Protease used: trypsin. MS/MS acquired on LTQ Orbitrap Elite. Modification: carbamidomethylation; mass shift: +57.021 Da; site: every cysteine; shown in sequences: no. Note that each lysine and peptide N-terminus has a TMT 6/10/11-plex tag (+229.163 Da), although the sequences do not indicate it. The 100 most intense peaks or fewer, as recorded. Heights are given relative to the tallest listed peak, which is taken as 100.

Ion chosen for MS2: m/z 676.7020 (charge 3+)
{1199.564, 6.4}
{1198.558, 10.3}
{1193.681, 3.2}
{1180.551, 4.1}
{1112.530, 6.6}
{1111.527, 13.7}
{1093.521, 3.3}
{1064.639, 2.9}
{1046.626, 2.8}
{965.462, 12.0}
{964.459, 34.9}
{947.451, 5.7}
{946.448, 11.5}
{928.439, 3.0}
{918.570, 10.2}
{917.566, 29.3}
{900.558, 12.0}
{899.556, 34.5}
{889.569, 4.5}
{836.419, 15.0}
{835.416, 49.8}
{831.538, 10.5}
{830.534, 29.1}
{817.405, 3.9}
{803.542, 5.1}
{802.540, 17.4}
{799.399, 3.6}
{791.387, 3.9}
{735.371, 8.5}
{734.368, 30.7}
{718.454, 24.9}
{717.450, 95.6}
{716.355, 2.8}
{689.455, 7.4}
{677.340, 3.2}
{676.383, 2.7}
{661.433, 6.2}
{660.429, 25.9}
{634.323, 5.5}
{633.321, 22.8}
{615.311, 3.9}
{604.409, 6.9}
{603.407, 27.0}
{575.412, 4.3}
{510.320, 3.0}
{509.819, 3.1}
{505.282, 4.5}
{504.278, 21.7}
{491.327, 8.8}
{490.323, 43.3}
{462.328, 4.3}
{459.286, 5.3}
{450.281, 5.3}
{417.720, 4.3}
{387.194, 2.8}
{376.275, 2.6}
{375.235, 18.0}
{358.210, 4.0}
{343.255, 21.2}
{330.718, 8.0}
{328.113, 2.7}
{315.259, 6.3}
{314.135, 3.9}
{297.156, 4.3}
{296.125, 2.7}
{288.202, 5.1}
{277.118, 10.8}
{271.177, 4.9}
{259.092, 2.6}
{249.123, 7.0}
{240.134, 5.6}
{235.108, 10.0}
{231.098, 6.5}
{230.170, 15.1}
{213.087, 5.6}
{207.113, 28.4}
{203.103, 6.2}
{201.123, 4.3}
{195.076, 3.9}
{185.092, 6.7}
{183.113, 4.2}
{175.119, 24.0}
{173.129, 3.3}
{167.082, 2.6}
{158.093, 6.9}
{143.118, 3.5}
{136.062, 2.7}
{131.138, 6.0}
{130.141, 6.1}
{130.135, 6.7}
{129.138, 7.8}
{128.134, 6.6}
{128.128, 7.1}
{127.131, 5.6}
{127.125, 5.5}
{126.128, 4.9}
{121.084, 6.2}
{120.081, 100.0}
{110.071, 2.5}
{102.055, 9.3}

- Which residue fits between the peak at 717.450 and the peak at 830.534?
  The two peaks differ by 113.084; this matches leucine or isoleucine (L/I), residue mass 113.084.

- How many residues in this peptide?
  16 amino acid residues.

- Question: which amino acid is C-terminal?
  R, arginine.

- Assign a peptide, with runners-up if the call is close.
  LFIGGLSFETTEESLR
Est. probability: 99%

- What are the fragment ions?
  [(120.081, "immonium F"), (717.450, "b5"), (835.416, "y7"), (490.323, "b2"), (964.459, "y8"), (899.556, "b7-H2O"), (734.368, "y6"), (917.566, "b7"), (830.534, "b6"), (207.113, "internal-SF-CO"), (603.407, "b3"), (660.429, "b4"), (718.454, "b5 iso1"), (175.119, "y1"), (633.321, "y5"), (504.278, "y4"), (343.255, "b1"), (375.235, "y3"), (802.540, "a6"), (230.170, "whole tag"), (836.419, "y7 iso1"), (1111.527, "y9"), (900.558, "b7-H2O iso1"), (965.462, "y8 iso1"), (946.448, "y8-H2O"), (277.118, "internal-FE"), (831.538, "b6 iso1"), (1198.558, "y10"), (918.570, "b7 iso1"), (235.108, "internal-SF"), (102.055, "immonium E"), (491.327, "b2 iso1"), (735.371, "y6 iso1"), (129.138, "reporter ion"), (689.455, "a5"), (128.128, "reporter ion"), (249.123, "internal-FE-CO"), (158.093, "y1-NH3"), (604.409, "b3 iso1"), (185.092, "internal-TT-H2O"), (130.135, "reporter ion"), (1112.530, "y9 iso1"), (128.134, "reporter ion"), (231.098, "internal-ET"), (1199.564, "y10 iso1"), (315.259, "a1"), (203.103, "internal-TT"), (661.433, "b4 iso1"), (121.084, "immonium F iso1"), (130.141, "reporter ion"), (131.138, "reporter ion"), (947.451, "y8-H2O iso1"), (127.131, "reporter ion"), (213.087, "internal-ET-H2O"), (634.323, "y5 iso1"), (127.125, "reporter ion"), (803.542, "a6 iso1"), (288.202, "y2"), (126.128, "reporter ion"), (271.177, "y2-NH3"), (505.282, "y4 iso1"), (889.569, "a7"), (201.123, "internal-LS"), (575.412, "a3"), (462.328, "a2"), (183.113, "internal-LS-H2O"), (1180.551, "y10-H2O"), (358.210, "y3-NH3"), (615.311, "y5-H2O"), (817.405, "y7-H2O"), (1093.521, "y9-H2O"), (173.129, "internal-LS-CO"), (1193.681, "b9"), (1064.639, "b8"), (1046.626, "b8-H2O"), (716.355, "y6-H2O"), (259.092, "internal-EE")]

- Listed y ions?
  y1, y2, y3, y4, y5, y6, y7, y8, y9 and y10.